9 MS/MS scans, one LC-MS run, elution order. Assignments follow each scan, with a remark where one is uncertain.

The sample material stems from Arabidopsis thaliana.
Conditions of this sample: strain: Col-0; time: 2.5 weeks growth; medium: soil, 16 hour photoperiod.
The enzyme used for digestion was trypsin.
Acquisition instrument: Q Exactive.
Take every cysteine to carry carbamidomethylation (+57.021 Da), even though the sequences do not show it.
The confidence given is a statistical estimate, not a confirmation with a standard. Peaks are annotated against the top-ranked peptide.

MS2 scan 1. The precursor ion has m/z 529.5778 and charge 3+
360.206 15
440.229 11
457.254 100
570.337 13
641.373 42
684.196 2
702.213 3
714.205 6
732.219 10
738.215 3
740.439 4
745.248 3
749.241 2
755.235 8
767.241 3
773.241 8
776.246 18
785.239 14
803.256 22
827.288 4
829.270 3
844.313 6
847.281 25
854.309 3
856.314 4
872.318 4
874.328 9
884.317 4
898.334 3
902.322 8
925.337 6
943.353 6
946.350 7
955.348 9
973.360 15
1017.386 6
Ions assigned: y(5)-NH3 = 440.23, y(5) = 457.25, y(6) = 570.34, y(7) = 641.37, y(8) = 740.44, b(8) = 776.25, b(9)-H2O = 829.27, b(9) = 847.28, b(10) = 946.35, b(11) = 1017.39
Call: GGSTGYDNAVALPAGGR plus an aluminium ion in place of three protons (+23.958 Da), site not determined, probability 0.40

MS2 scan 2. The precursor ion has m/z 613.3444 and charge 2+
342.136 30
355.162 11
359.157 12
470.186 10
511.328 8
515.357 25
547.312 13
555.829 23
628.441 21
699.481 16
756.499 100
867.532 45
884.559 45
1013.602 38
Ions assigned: int(PEQ) = 355.16, b(4) = 470.19, y(4) = 515.36, y(10)(2+) = 555.83, y(5) = 628.44, y(6) = 699.48, y(7) = 756.50, y(8)-NH3 = 867.53, y(8) = 884.56, y(9) = 1013.60
Call: DPEQGALLK[Formyl]VK, probability 0.75; else DPEQGALLKVK[Formyl], probability 0.10

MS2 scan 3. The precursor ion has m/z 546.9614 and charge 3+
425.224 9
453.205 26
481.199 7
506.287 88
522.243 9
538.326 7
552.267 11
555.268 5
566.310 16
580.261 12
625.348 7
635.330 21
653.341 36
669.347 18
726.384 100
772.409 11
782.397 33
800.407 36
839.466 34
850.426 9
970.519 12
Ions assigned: b(5) = 566.31, a(6) = 625.35, b(6)-H2O = 635.33, b(6) = 653.34, y(6) = 726.38, a(7) = 772.41, b(7)-H2O = 782.40, b(7) = 800.41, y(7) = 839.47, b(9) = 970.52
Call: PAHFLSFLGYPYVK, probability 0.90
Theoretical neutral mass: 1637.8606 Da
Backbone bonds with an ion: 5 of 13
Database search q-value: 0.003

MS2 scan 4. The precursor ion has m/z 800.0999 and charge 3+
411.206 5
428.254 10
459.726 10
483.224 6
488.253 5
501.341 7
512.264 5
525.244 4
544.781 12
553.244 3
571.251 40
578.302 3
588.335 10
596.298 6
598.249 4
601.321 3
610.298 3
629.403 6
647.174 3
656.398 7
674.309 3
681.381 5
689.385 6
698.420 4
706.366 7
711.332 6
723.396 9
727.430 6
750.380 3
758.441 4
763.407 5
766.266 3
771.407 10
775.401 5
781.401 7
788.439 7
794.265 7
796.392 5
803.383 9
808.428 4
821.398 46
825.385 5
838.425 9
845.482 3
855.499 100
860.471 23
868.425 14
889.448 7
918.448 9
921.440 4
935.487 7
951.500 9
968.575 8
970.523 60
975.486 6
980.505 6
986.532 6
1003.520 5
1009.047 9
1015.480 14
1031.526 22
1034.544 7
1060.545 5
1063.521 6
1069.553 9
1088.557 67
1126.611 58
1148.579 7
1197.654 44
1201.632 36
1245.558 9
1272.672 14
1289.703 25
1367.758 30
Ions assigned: b(8)(2+) = 411.21, y(8)(2+) = 428.25, b(9)(2+) = 459.73, int(PEQGA) = 483.22, y(5) = 501.34, b(11)(2+) = 544.78, int(PGGPFD) = 571.25, b(12)(2+) = 601.32, y(6) = 629.40, b(7) = 706.37, y(7) = 758.44, b(15)-H2O(2+) = 763.41, b(8)-H2O = 803.38, b(8) = 821.40, y(8) = 855.50, b(9) = 918.45, y(9) = 970.52, b(10) = 1031.53, b(11) = 1088.56, y(10) = 1126.61, y(11) = 1197.65, b(12) = 1201.63, b(13) = 1272.67, y(13) = 1367.76
Call: LHPGGPFDPLGLAK[Formyl]DPEQGALLK, probability 0.90
Theoretical neutral mass: 2397.2692 Da
Backbone bonds with an ion: 12 of 22
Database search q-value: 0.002

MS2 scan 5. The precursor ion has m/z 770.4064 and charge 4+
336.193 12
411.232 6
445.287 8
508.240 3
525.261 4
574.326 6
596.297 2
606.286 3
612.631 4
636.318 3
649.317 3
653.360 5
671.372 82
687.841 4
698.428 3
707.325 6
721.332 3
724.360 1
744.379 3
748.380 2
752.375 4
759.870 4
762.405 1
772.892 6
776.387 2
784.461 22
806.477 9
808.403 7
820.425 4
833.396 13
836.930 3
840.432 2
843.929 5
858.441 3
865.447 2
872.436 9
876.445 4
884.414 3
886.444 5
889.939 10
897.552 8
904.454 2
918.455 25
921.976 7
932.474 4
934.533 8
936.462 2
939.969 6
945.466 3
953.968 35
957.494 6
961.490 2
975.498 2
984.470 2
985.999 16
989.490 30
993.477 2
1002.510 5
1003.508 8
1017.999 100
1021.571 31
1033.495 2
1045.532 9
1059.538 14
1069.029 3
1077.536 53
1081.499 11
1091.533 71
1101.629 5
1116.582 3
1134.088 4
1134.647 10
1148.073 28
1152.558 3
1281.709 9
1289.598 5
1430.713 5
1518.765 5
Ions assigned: y(6)(2+) = 336.19, y(5) = 574.33, b(15)(3+) = 612.63, b(16)(3+) = 636.32, y(6)-H2O = 653.36, y(6) = 671.37, b(11)(2+) = 724.36, b(6) = 752.38, b(12)(2+) = 759.87, y(7) = 784.46, b(13)(2+) = 833.40, b(7) = 865.45, b(14)(2+) = 889.94, y(8) = 897.55, b(15)(2+) = 918.46, b(16)-NH3(2+) = 945.47, b(16)(2+) = 953.97, b(17)(2+) = 989.49, b(8) = 1002.51, b(18)(2+) = 1018.00, b(19)(2+) = 1091.53, y(10) = 1101.63, b(20)(2+) = 1148.07, b(11)-NH3 = 1430.71, b(12) = 1518.77
Call: YQAFELIHARW[Dioxidation]AM[Oxidation]LGAAGFIIPEALNK, probability 0.85
Theoretical neutral mass: 3077.5797 Da
Backbone bonds with an ion: 15 of 26
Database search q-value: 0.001

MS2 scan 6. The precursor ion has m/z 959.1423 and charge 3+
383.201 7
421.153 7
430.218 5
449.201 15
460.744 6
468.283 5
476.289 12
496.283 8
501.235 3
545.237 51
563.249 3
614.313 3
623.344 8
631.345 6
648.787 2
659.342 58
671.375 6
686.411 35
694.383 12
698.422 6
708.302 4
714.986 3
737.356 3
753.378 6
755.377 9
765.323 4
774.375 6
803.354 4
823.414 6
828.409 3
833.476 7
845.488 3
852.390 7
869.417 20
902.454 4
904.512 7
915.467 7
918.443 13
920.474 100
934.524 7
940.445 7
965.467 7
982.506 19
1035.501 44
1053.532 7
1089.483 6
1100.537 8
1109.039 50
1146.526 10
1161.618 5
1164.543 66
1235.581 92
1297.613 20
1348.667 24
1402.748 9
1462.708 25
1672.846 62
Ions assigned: y(8)(2+) = 460.74, a(5) = 468.28, b(5) = 496.28, int(PGGAFD) = 545.24, y(5) = 623.34, a(6) = 631.35, b(6) = 659.34, y(6) = 694.38, y(7) = 823.41, y(15)-NH3(2+) = 828.41, y(8)-H2O = 902.45, y(8) = 920.47, y(9) = 1035.50, y(21)-NH3(2+) = 1100.54, y(21)(2+) = 1109.04, y(10)-H2O = 1146.53, y(10) = 1164.54, y(11) = 1235.58, y(12) = 1348.67, y(13) = 1462.71, y(15) = 1672.85
Call: GLDPLYPGGAFDPLNLAEDPEAFSELK, probability 0.90
Theoretical neutral mass: 2874.3964 Da
Backbone bonds with an ion: 12 of 26
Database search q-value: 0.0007

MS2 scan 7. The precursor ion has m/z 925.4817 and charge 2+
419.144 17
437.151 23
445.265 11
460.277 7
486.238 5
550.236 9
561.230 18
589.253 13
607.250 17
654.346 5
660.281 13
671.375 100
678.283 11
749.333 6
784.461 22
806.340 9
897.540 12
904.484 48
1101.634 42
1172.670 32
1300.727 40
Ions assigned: b(3)-H2O = 419.14, b(3) = 437.15, b(4)-CH4SO = 486.24, b(4) = 550.24, b(5)-H2O = 589.25, b(5) = 607.25, y(6)-NH3 = 654.35, b(6)-H2O = 660.28, y(6) = 671.38, b(6) = 678.28, b(7) = 749.33, y(7) = 784.46, b(8) = 806.34, y(8) = 897.54, y(10) = 1101.63, y(11) = 1172.67, y(13) = 1300.73
Call: W[Dioxidation]AM[Oxidation]LGAAGFIIPEALNK, probability 0.85
Theoretical neutral mass: 1848.9444 Da
Backbone bonds with an ion: 9 of 16
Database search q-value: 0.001

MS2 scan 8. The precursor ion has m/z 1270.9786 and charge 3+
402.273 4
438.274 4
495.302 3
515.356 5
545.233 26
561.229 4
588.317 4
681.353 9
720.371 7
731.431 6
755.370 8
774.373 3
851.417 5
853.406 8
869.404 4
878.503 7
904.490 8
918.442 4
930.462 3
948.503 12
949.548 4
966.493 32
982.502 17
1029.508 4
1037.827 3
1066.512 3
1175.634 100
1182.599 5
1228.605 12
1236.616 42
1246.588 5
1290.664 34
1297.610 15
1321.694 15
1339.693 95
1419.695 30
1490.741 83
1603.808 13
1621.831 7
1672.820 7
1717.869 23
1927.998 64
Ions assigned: y(3) = 402.27, int(PLNL) = 438.27, y(4) = 515.36, int(PGGAFD) = 545.23, y(10)(2+) = 588.32, b(8) = 681.35, b(9)-H2O = 720.37, y(6) = 731.43, y(7) = 878.50, y(8) = 949.55, b(11) = 966.49, y(10) = 1175.63, y(23)(2+) = 1236.62, y(11) = 1290.66, b(14)-H2O = 1321.69, b(14) = 1339.69, y(12) = 1419.70, y(13) = 1490.74, y(14) = 1603.81, b(18) = 1621.83, y(15) = 1717.87, y(17) = 1928.00
Call: IGGGPLGEGLDPLYPGGAFDPLNLAEDPEAFSELK[Formyl]VK, probability 0.40

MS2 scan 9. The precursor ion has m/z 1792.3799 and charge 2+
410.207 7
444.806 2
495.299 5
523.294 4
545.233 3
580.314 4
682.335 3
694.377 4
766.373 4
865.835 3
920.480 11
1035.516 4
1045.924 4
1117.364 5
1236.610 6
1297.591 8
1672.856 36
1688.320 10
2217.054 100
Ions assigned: b(5) = 410.21, a(6) = 495.30, b(6) = 523.29, b(7) = 580.31, y(6) = 694.38, b(9) = 766.37, y(8) = 920.48, y(9) = 1035.52, y(15) = 1672.86, y(21) = 2217.05
Call: [Formyl]-IGGGPLGEGLDPLYPGGAFDPLNLAEDPEAFSELK, probability 0.40